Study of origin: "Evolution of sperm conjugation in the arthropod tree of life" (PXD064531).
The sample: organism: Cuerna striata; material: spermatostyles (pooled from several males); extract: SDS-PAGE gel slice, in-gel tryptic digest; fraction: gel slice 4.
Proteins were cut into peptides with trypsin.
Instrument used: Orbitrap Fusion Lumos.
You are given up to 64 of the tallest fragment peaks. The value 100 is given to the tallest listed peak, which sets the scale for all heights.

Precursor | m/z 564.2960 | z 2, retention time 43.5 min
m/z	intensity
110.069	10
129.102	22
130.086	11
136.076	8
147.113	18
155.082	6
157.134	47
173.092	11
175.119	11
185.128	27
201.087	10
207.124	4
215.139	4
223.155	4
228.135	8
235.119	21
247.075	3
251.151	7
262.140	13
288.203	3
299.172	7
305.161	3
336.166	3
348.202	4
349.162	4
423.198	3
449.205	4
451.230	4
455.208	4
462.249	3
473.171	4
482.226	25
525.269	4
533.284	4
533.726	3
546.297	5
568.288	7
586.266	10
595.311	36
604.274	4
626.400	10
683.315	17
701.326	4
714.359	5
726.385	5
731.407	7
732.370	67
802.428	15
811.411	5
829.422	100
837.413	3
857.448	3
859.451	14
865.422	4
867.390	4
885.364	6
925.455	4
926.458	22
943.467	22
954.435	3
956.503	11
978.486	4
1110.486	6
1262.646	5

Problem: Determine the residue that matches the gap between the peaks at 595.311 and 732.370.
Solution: Observed difference: 137.059. Matching residue: histidine (H). Residue mass: 137.059.

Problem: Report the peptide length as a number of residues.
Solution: Peptide length = 10 residues.

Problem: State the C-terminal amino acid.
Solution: Lysine, i.e. K.

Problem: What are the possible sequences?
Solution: ALNPHIGYDK
Conf.: confident

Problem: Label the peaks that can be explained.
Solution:
| m/z | ion |
|---|---|
| 147.113 | y1 +K |
| 262.140 | y2 +D |
| 482.226 | y4 +GY |
| 595.311 | y5 +I |
| 732.370 | y6 +H |
| 829.422 | y7 +P |
| 943.467 | y8 +N |
| 185.128 | b2 +AL |
| 299.172 | b3 +N |
| 533.284 | b5 +PH |
| 129.102 | y1-H2O |
| 130.086 | y1-NH3 |
| 714.359 | y6-H2O |
| 811.411 | y7-H2O |
| 925.455 | y8-H2O |
| 157.134 | a2 |
| 207.124 | int PH-CO |
| 223.155 | int HI-CO |
| 228.135 | int LN |
| 235.119 | int PH |
| 251.151 | int HI |
| 348.202 | int PHI |
| 349.162 | int NPH |
| 449.205 | int IGYD |
| 462.249 | int LNPH |
| 568.288 | int PHIGY |
| 683.315 | int PHIGYD |
| 136.076 | immonium Y |